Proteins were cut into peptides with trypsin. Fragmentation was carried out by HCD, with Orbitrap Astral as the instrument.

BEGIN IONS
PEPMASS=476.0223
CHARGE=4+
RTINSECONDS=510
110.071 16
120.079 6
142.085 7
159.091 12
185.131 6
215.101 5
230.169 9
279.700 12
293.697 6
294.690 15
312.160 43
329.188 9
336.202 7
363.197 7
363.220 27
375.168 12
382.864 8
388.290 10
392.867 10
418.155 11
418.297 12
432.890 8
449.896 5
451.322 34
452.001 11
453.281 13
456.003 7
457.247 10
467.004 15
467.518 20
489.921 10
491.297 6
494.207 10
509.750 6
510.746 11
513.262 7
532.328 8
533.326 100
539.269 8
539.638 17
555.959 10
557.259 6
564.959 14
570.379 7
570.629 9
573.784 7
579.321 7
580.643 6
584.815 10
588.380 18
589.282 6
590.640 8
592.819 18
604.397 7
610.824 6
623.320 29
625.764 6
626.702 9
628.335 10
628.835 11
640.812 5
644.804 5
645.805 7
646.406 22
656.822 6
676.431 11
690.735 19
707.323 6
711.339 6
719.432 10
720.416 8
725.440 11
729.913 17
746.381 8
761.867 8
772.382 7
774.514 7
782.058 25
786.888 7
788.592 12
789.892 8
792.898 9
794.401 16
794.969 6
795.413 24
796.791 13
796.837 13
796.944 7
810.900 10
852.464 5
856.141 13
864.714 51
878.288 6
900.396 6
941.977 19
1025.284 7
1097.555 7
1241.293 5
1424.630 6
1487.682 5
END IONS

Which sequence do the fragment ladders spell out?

The precursor, m/z 476.0223 with charge state 4+, has neutral mass 1900.060 Da.

y series read C-terminus first; origin at water plus a proton (19.018):
y1 451.322: +432.304 = K(+304.21)
y2 588.380: +137.058 = H
y3 725.440: +137.060 = H
MH+ minus the last y ion: 1175.63 = an unassigned stretch

Reading the b ions from the N-terminus, with a proton (1.007) as the start:
b1 418.297: +417.290 = L/I with the terminal +304.21
b2 533.326: +115.029 = D
b3 646.406: +113.080 = L/I

Between the cleavages of b 646.406 and y 725.440, by the precursor mass: 530.23 = an unassigned stretch

So far the sequence reads (tmtpro)-LDL[gap 530.23]HHK(tmtpro), with masses in place of the unread parts. Leu and Ile weigh the same, so both are written L.

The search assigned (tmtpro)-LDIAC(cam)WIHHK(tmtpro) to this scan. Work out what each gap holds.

530.23 Da is AC(cam)WI, whose residues add up to 530.231.
The whole peptide comes to 1900.064 Da, against 1900.060 measured.

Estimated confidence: 0.99
Interpreted peaks:
- 533.326: b2
- 451.322: y1
- 363.220: y3^2
- 646.406: b3
- 592.819: y6^2
- 588.380: y2
- 110.071: H immonium
- 294.690: y2^2
- 159.091: W immonium
- 418.297: b1
- 418.155: internal-AC(cam)W
- 628.835: y7^2 isotope
- 725.440: y3
- 628.335: y7^2